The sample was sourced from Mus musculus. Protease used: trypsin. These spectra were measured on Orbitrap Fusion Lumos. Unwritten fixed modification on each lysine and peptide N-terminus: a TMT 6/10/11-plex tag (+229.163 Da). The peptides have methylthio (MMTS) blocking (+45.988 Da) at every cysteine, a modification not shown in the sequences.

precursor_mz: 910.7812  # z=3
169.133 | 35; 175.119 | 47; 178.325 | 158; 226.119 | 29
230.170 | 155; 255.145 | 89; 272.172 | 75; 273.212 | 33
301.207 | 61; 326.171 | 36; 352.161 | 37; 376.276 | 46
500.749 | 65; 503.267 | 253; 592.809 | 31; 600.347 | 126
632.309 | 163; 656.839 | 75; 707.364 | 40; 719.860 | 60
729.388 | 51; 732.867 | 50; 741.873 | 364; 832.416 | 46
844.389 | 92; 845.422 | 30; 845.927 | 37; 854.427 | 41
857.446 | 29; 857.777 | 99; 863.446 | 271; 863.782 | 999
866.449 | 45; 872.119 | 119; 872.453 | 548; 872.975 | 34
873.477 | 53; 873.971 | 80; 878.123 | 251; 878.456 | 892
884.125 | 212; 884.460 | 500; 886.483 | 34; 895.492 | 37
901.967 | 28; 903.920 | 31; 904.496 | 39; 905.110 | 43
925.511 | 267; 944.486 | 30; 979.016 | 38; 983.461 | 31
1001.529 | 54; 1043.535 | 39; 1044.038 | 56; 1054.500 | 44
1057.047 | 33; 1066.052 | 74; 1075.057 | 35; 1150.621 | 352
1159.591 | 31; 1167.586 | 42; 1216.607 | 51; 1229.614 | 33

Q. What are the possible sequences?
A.
#1 ASDEPDRALQTS[Phospho]PQPVEGTGLPR | 98%

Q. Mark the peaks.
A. 175.119 -> y1; 230.170 -> intact tag; 255.145 -> y2-NH3; 272.172 -> y2; 273.212 -> a1; 301.207 -> b1; 326.171 -> int PVE; 500.749 -> b7(2+); 503.267 -> b3; 592.809 -> b9(2+); 600.347 -> y6; 632.309 -> b4; 656.839 -> b10(2+); 707.364 -> b11(2+); 729.388 -> y7; 741.873 -> b12-H3PO4(2+); 844.389 -> b6; 854.427 -> b14-H3PO4(2+); 878.123 -> prec-H3PO4(3+); 905.110 -> prec-NH3(3+); 925.511 -> y9; 983.461 -> b7-NH3; 1054.500 -> b8-NH3; 1150.621 -> y11; 1167.586 -> b9-NH3; 1229.614 -> b22-H3PO4(2+)